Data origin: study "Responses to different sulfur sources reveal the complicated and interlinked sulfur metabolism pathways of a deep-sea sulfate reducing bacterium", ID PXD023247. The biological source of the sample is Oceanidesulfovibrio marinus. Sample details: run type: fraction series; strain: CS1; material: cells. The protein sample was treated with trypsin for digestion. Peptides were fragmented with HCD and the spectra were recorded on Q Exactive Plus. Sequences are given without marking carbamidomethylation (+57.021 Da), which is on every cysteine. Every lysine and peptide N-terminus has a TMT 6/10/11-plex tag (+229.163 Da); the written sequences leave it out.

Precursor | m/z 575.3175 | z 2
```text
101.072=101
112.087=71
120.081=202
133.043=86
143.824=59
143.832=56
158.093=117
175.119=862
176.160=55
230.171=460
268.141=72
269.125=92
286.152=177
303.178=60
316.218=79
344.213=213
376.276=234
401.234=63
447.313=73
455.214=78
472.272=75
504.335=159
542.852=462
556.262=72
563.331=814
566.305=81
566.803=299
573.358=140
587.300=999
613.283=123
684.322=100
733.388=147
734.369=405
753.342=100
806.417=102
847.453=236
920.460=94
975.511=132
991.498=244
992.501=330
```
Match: NGADFLQR [secure, 99%]
Modifications: only the fixed ones; Calculated monoisotopic mass: 1148.6141 Da; Share of listed intensity explained: 67%; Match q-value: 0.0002; Protein: ABC transporter substrate-binding protein (DQK91_16210, A0A6P1ZEA1); Location: 171-178; Precursor neutral mass: 1148.620 Da
Fragment matches: b4 (587.300) | y1 (175.119) | y4 (563.331) | whole tag (230.171) | b5 (734.369) | p-17^2 (566.803) | b6 (847.453) | b1 (344.213) | immonium F (120.081) | y2-17 (286.152) | b7 (975.511) | y1-17 (158.093) | y7 (806.417) | immonium Q (101.072) | p-18^2 (566.305) | a1 (316.218) | b3 (472.272) | immonium R-17 (112.087) | b2 (401.234) | y2 (303.178)